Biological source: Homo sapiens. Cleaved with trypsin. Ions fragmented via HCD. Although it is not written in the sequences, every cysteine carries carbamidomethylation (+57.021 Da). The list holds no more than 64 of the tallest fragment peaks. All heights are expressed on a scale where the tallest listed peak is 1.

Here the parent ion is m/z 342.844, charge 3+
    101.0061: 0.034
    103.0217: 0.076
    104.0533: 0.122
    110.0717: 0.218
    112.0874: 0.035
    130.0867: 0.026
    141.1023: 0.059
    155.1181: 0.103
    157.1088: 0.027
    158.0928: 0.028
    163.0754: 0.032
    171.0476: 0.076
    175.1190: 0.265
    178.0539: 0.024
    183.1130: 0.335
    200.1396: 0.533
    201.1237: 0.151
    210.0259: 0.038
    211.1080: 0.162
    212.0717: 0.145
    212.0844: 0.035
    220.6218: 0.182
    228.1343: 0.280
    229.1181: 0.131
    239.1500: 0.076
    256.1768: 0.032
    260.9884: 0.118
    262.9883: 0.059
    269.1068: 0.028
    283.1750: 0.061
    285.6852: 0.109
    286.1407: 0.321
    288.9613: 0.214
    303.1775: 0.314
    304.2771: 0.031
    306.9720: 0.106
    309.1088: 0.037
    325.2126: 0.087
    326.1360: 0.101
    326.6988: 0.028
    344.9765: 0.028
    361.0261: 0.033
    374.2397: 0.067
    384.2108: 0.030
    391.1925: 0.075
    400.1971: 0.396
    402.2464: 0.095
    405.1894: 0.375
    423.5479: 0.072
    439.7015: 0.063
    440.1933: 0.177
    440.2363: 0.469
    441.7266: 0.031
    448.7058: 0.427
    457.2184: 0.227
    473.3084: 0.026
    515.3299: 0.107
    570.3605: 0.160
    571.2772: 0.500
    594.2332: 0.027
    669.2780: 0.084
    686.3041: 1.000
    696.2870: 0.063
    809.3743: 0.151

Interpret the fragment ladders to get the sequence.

The precursor has m/z 342.844 and charge 3+, which gives a neutral mass of 1025.510 Da.

y ions, from the C-terminus, starting at water plus a proton (19.018):
y1 175.1190: +156.1012 = R
y2 303.1775: +128.0585 = Q
y3 440.2363: +137.0588 = H
y4 571.2772: +131.0409 = M
y5 686.3041: +115.0269 = D
MH+ - last y ion: 340.21 = an unread stretch

So far the sequence reads {340.21}DMHQR, with masses in place of the unread parts.

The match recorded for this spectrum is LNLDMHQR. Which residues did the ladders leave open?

340.21 = LNL (calculated 340.211)
Its calculated mass is 1025.508 Da, and the precursor gives 1025.510.

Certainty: confident
Fragment annotation: y5 (686.3041) | a2 (200.1396) | y4 (571.2772) | y3 (440.2363) | y7-NH3++ (448.7058) | y6++ (400.1971) | y4++ (286.1407) | y2 (303.1775) | b2 (228.1343) | y1 (175.1190) | y7++ (457.2184) | imm H (110.0717) | y3++ (220.6218) | b2-NH3 (211.1080) | int LD-CO (201.1237) | int LD (229.1181) | imm M (104.0533) | y5-NH3 (669.2780) | y6-H2O++ (391.1925) | imm R-NH3 (112.0874) | int MH (269.1068) | y1-NH3 (158.0928) | y1-H2O (157.1088)